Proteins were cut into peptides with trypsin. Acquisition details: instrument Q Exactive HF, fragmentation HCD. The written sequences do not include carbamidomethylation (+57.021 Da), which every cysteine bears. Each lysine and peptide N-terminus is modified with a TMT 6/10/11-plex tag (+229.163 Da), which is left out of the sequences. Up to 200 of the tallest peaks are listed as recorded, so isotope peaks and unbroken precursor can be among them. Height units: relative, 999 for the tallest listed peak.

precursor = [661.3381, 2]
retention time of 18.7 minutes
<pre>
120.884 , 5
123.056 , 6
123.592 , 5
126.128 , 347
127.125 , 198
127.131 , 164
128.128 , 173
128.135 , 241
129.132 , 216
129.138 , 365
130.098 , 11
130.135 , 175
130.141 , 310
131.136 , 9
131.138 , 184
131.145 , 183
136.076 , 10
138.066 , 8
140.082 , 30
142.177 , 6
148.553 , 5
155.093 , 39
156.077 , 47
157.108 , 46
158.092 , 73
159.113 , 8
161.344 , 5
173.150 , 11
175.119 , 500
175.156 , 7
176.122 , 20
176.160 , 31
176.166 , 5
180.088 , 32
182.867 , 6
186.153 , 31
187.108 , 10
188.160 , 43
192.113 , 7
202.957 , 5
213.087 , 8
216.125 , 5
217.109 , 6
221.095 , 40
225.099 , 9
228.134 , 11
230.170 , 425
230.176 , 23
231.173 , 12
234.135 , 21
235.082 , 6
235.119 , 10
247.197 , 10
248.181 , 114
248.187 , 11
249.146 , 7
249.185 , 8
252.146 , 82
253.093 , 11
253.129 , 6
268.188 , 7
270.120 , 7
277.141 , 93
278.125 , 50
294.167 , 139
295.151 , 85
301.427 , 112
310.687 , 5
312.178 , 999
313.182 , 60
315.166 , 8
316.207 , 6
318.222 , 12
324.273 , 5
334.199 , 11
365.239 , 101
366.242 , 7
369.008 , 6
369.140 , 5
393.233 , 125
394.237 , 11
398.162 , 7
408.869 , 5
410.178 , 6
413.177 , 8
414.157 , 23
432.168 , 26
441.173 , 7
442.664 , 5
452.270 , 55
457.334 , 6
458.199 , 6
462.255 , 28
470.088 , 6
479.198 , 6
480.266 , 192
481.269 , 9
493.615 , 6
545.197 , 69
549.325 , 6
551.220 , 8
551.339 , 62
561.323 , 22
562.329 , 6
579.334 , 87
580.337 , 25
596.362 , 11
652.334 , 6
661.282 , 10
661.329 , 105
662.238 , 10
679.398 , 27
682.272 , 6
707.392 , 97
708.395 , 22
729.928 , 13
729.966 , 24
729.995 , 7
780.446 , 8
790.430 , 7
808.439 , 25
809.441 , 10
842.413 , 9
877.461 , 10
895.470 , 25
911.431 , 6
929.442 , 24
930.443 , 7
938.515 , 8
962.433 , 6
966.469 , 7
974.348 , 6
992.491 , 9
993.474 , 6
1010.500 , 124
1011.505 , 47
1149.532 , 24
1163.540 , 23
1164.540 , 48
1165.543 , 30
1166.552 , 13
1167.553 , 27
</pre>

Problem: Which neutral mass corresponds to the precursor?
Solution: M = (m/z − 1.00728) × 2 = 1320.662 Da.

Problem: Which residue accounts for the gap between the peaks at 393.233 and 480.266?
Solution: Between the peaks lies a gap of 87.033, matching serine (S), for which the residue mass is 87.032.

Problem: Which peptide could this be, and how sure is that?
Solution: YSVQTSDHR
Assignment confidence: 0.99

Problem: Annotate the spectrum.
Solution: y1 +R (175.119), y2 +H (312.178), y7 (842.413), y8 +S (929.442), b1 +Y (393.233), b2 +S (480.266), b3 +V (579.334), b4 +Q (707.392), b5 +T (808.439), b6 +S (895.470), b7 +D (1010.500), y1-H2O (157.108), y1-NH3 (158.092), y2-H2O (294.167), y2-NH3 (295.151), y3-NH3 (410.178), y8-H2O (911.431), b2-H2O (462.255), b3-H2O (561.323), b5-H2O (790.430), b6-H2O (877.461), b7-H2O (992.491), b7-NH3 (993.474), a1 (365.239), a2 (452.270), a3 (551.339), a4 (679.398), a5 (780.446), parent-H2O++ (652.334), internal SV-CO (159.113), internal SV (187.108), internal DH-CO (225.099), internal VQ (228.134), internal DH (253.093), internal SVQ (315.166), internal TSDH (441.173), immonium Y (136.076), tag ion (230.170), reporter (126.128), reporter (127.125), reporter (127.131), reporter (128.128), reporter (128.135), reporter (129.132), reporter (129.138), reporter (130.135), reporter (130.141), reporter (131.136), reporter (131.138), reporter (131.145), y1 isotope (176.122), tag ion isotope (231.173), y2 isotope (313.182), a1 isotope (366.242), b1 isotope (394.237), b2 isotope (481.269), b3-H2O isotope (562.329), b3 isotope (580.337), b4 isotope (708.395), b5 isotope (809.441), y8 isotope (930.443), b7 isotope (1011.505)

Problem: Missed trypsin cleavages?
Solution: The peptide contains none.

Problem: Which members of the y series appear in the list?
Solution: y1, y2, y7 and y8.

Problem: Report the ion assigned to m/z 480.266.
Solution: Assignment for m/z 480.266: b2, i.e. the first 2 residues (YS), charge 1+.

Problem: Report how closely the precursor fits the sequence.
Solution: m/z (calc) = 661.3385; error = -0.7 ppm.